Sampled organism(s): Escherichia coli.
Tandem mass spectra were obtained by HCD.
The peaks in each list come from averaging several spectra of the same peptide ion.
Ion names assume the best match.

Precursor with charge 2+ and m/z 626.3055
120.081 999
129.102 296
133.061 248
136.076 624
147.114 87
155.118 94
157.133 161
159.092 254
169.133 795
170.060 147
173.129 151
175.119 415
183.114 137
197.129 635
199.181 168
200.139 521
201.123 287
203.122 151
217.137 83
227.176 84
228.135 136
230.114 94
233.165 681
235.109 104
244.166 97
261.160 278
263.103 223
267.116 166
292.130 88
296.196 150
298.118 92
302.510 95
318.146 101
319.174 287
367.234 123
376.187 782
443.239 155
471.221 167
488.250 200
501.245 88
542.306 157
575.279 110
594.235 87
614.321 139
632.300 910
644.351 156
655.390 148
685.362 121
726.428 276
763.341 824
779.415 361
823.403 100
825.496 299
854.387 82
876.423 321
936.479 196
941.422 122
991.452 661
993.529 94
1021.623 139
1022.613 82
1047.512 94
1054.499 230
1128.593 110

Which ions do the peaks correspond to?
175.119 -> y1 +R, 488.250 -> y4 +PSE, 575.279 -> y5 +S, 632.300 -> y6 +G, 763.341 -> y7 +M, 876.423 -> y8 +I, 991.452 -> y9 +D, 261.160 -> b2 +LF, 376.187 -> b3 +D, 471.221 -> y4-NH3, 233.165 -> a2, 120.081 -> Imm-F

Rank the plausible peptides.
LFDIMGSPSER
Estimated confidence: near certain

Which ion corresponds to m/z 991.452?
The m/z 991.452 peak is y9, meaning the last 9 residues (DIMGSPSER), charge 1+.

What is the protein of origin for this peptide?
Cardiolipin synthase C (clsC, P75919), residues 271 to 281.

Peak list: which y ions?
y1, y4, y5, y6, y7, y8 and y9.